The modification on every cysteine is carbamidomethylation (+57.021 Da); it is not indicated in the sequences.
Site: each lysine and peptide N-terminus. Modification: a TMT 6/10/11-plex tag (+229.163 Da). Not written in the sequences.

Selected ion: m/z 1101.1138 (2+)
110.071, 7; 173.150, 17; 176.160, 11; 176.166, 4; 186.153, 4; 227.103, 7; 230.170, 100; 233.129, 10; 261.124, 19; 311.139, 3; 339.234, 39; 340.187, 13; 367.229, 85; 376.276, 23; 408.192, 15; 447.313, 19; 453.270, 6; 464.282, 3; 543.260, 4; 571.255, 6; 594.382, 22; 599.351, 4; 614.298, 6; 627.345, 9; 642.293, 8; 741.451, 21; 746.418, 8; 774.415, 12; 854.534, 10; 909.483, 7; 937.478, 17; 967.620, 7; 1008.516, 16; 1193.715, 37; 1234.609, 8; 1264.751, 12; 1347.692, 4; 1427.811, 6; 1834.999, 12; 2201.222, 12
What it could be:
  HPYFYAPELLFFAK, probability 99%
Modified residues: only the fixed ones | Elemental formula: C106[13C]8H159N19[15N]2O23 | Precursor error: +0.2 ppm | Matched intensity: 93% | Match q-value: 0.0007 | Species: Homo sapiens | Measured neutral mass: 2200.213 Da | Stretches of unproven order: P7-E8
Peak assignments: 376.276: y1; 447.313: y2; 594.382: y3; 741.451: y4; 854.534: y5; 967.620: y6; 1193.715: y8; 1264.751: y9; 1427.811: y10; 1834.999: y13; 367.229: b1; 464.282: b2; 627.345: b3; 774.415: b4; 937.478: b5; 1008.516: b6; 1234.609: b8; 1347.692: b9; 909.483: y13-NH3^2+; 339.234: a1; 599.351: a3; 746.418: a4; 2201.222: precursor; 227.103: internal PE; 233.129: internal PY-CO; 261.124: internal PY; 311.139: internal YF; 340.187: internal PEL; 408.192: internal PYF; 453.270: internal PELL; 571.255: internal PYFY; 642.293: internal PYFYA; 110.071: immonium H; 230.170: cleaved tag

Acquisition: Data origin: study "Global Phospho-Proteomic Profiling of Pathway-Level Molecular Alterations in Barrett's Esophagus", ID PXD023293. The material is from Homo sapiens. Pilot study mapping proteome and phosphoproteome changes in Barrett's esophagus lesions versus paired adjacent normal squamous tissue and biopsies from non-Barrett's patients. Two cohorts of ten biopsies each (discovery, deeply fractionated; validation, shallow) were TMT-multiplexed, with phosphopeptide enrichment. Sample conditions: material: esophageal biopsy; multiplexed: Barrett's esophagus, paired adjacent normal and non-Barrett's control biopsies. Cleaved with trypsin. Measurements were performed with Q Exactive HF-X as the instrument. These are deconvoluted peaks, so an ion of higher charge, the precursor included, can appear at its 1+ m/z.